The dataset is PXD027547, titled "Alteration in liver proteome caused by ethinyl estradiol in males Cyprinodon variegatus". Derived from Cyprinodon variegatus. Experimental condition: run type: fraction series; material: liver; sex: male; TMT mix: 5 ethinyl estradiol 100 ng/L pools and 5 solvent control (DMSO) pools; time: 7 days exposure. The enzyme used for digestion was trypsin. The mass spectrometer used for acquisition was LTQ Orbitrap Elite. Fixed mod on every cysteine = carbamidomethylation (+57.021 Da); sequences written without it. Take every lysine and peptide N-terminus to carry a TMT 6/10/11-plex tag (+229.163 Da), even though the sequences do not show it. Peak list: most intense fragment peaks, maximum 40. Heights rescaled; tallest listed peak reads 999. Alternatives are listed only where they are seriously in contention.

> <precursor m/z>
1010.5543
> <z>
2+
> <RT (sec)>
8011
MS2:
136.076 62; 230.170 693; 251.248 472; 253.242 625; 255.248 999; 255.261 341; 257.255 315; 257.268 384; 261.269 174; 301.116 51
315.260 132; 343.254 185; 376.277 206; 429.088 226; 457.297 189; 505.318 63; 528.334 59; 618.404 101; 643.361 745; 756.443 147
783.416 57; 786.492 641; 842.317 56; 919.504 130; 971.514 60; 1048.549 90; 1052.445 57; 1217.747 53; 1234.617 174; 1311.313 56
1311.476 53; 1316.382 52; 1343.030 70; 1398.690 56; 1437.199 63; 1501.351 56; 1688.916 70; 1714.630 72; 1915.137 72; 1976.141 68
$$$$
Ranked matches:
- LNADIYEADPALEK [secure]
PTMs: only the fixed ones
Calculated mass: 2019.0930 Da
Matched intensity: 45%
Cleavages seen: 11 of 13
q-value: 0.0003
Source protein: Acireductone dioxygenase (ADI1, A0A3Q2DVN2)
Position in protein: 42-55
Species: Cyprinodon variegatus
Observed mass: 2019.094 Da
Order not fixed by the main ion series: A8-D9, P10-A11
Fragment annotation: imm. Y at 136.076, cleaved tag at 230.170, internal NAD at 301.116, a1 at 315.260, b1 at 343.254, y1 at 376.277, b2 at 457.297, y2 at 505.318, b3 at 528.334, y3 at 618.404, b4 at 643.361, b5 at 756.443, y5 at 786.492, b6 at 919.504, b7 at 1048.549, b9 at 1234.617